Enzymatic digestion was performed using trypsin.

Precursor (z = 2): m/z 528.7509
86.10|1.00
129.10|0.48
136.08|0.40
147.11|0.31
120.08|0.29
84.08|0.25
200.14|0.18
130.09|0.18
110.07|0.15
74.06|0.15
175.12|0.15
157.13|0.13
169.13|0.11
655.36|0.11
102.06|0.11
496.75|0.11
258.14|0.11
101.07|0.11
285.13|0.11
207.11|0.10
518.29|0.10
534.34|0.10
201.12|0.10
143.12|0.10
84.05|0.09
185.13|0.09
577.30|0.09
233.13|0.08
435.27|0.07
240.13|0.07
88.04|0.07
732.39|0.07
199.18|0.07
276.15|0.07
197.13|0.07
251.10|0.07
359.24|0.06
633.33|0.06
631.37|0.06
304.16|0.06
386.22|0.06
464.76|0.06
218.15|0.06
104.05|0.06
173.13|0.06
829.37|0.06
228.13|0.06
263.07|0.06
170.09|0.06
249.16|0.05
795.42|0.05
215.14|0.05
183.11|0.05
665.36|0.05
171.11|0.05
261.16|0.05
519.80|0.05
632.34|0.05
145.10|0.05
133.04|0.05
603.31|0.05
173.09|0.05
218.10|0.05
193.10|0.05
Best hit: M(ox)DYLEIEK
Estimated confidence: secure, 99%
Other candidates: -
Formula: C46H73N9O17S | Monoisotopic mass: 1055.4845 Da | Precursor mass error: +2.6 ppm | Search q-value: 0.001 | Observed mass: 1055.487 Da | Order not shown by the fragments: M1-D2, E5-I6
Peak labels: immonium L/I (86.10); y1-H2O (129.10); immonium Y (136.08); y1 (147.11); immonium K-NH3 (84.08); y1-NH3 (130.09); immonium E (102.06); parent-CH4SO++ (496.75); y2-H2O (258.14); y4 (518.29); immonium E-H2O (84.05); immonium D (88.04); y2 (276.15); y5 (631.37); immonium M (104.05); b2 (263.07)